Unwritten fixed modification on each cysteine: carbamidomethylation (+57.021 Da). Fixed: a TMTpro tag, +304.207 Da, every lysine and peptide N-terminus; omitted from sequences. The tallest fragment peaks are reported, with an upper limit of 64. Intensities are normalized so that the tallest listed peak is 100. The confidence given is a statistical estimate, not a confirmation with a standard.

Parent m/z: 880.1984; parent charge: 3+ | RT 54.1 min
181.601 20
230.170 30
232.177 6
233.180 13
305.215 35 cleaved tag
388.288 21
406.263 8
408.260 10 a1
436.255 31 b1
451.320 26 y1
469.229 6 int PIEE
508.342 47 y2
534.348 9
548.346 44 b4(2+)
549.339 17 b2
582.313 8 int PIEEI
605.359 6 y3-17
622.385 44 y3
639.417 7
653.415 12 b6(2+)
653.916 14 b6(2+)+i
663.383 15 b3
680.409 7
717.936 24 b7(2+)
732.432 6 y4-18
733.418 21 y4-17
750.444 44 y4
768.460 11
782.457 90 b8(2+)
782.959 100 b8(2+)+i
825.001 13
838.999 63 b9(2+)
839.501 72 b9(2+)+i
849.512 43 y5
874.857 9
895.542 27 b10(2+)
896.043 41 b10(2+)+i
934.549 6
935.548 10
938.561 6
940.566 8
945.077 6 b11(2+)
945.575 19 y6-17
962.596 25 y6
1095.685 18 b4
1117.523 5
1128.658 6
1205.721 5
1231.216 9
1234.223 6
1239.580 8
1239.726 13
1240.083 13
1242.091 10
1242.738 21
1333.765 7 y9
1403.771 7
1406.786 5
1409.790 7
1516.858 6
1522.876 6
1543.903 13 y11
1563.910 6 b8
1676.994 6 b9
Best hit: MLNKPIEEIIVQNGK (prob. 99%)
Mods: only the fixed ones
Molecular formula: C100[13C]21H207N23[15N]6O32S
Calculated mass: 2637.5709 Da
Intensity explained: 75%
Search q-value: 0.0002
Source protein: Rab GDP dissociation inhibitor beta (Gdi2, Q61598)
Protein's organism: Mus musculus
Precursor neutral mass: 2637.573 Da
Peptide ends: one end was not made by the enzyme
Order not shown by the fragments: P5-I6

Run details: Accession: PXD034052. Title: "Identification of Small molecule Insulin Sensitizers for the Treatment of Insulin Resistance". The sample analysed here came from Mus musculus. The sample: multiplex: pooled TMTpro-16plex channels of mixed experimental conditions. Digestion: trypsin. The measurements used Orbitrap Eclipse as the mass spectrometer and HCD for fragmentation.